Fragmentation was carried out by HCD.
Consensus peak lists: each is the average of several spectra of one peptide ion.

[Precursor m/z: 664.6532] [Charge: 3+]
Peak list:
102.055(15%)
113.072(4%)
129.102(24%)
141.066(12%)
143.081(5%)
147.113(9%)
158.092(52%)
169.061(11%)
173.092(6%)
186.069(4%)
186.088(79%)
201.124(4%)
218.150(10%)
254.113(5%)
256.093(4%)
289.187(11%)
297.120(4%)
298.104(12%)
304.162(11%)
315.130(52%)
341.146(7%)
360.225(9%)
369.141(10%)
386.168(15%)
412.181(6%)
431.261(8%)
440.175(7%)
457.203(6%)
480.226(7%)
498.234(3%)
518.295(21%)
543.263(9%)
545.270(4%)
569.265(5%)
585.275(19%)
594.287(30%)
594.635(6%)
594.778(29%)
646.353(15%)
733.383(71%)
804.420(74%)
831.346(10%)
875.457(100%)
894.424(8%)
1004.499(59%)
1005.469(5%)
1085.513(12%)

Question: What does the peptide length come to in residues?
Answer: Peptide length = 20 residues.

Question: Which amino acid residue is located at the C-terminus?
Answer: K (lysine).

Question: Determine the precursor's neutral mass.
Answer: Computed: 1990.938 Da. Method: (m/z − 1.00728) × 3.

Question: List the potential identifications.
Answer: M[Oxidation]VEEAARNAEAASQSAAAAK 0.99

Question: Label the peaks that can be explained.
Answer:
102.055  E immonium
129.102  y1-H2O
143.081  int(AA)
147.113  y1
158.092  int(NA-CO)
186.088  int(NA)
201.124  y2-NH3
218.150  y2
289.187  y3
297.120  int(NAE-H2O)
315.130  int(NAE)
360.225  y4
386.168  int(NAEA)
431.261  y5
518.295  y6
594.778  b11²⁺
646.353  y7
733.383  y8
804.420  y9
875.457  y10
1004.499  y11

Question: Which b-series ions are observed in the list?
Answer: b11.

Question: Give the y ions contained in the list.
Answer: y1, y2, y3, y4, y5, y6, y7, y8, y9, y10 and y11.

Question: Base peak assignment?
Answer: m/z 875.457 = y10; the last 10 residues (AASQSAAAAK), charge 1+.

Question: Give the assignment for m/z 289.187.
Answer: m/z 289.187, ion y3, the last 3 residues (AAK), charge 1+.